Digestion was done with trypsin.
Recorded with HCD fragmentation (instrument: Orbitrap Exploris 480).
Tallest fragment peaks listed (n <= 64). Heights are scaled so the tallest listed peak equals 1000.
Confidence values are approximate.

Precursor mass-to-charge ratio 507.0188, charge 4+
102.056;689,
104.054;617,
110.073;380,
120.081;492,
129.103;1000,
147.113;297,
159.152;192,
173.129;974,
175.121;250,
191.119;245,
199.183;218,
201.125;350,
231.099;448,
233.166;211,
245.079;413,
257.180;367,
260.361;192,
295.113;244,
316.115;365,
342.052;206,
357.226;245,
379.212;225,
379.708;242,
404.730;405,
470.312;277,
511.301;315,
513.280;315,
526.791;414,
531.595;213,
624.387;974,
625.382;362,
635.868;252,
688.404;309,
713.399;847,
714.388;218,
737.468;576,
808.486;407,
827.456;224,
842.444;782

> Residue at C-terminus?
K (lysine).

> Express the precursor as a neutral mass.
Evaluating 4 × (m/z − 1.00728) gives 2024.046 Da.

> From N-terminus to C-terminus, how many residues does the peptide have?
It contains 18 residues.

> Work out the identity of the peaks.
147.11	y1 +K
511.30	y4 +QHV
624.39	y5 +I
737.47	y6 +I
526.79	y9²⁺ +DEA
201.13	b2 +SI
357.23	b3 +R
470.31	b4 +I
713.40	b7 +AGD
842.44	b8 +E
129.10	y1-H2O
173.13	a2
245.08	internal DE
316.12	internal DEA
379.21	internal IQH
102.06	imm(E)
104.05	imm(M)
110.07	imm(H)

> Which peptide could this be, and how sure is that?
SIRIAGDEMDEAIIQHVK
Posterior probability: 99%

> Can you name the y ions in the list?
y1, y4, y5, y6 and y9.